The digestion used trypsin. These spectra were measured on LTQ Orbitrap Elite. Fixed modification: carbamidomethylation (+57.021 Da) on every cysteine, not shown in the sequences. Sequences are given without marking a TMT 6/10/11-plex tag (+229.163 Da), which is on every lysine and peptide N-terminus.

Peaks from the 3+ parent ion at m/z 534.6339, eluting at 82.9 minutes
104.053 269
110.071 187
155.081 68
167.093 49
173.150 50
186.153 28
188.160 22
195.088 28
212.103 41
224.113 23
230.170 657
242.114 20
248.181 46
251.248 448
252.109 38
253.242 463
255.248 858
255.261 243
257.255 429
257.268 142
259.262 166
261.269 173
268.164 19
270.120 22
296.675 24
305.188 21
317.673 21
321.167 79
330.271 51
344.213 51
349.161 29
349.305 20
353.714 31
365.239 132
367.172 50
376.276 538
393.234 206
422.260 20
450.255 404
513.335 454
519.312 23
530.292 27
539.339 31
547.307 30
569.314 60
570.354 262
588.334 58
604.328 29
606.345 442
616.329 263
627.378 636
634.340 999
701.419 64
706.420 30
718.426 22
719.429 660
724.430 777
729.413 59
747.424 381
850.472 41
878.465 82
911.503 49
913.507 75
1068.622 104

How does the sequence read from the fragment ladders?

The precursor appears at m/z 534.6339 with charge 3+; its neutral mass is 1600.880 Da.

y series (read from the C-terminus; start 19.018, water plus a proton):
y1 376.276: +357.258 = K(+229.16)
y2 513.335: +137.059 = H
y3 570.354: +57.019 = G
y4 627.378: +57.024 = G
y5 724.430: +97.052 = P
Delta (MH+ - last y): 877.46 = an unread stretch

b fragments, read from the N-terminus, starting with one proton (1.007):
b1 393.234: +392.227 = Y with the terminal +229.16
b2 450.255: +57.021 = G
b3 547.307: +97.052 = P
b4 634.340: +87.033 = S
b5 747.424: +113.084 = L/I
b6 878.465: +131.041 = M

The matched peptide is YGPSLMPGGHK, calculated mass 1600.880 Da. The masses do not tell L from I, so that choice is not read from the ladders.

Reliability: 0.99
Explained peaks: b4 at 634.340; y5 at 724.430; a5 at 719.429; tag ion at 230.170; y4 at 627.378; y1 at 376.276; y2 at 513.335; a4 at 606.345; b2 at 450.255; b5 at 747.424; imm. M at 104.053; b4-H2O at 616.329; y3 at 570.354; b1 at 393.234; imm. H at 110.071; a1 at 365.239; b6 at 878.465; int GP at 155.081; b5-H2O at 729.413; int GH-CO at 167.093; a6 at 850.472; int PGG at 212.103; int GGH at 252.109; b3 at 547.307; int PGGH at 349.161; int GH at 195.088; a3 at 519.312; a2 at 422.260; int GPS at 242.114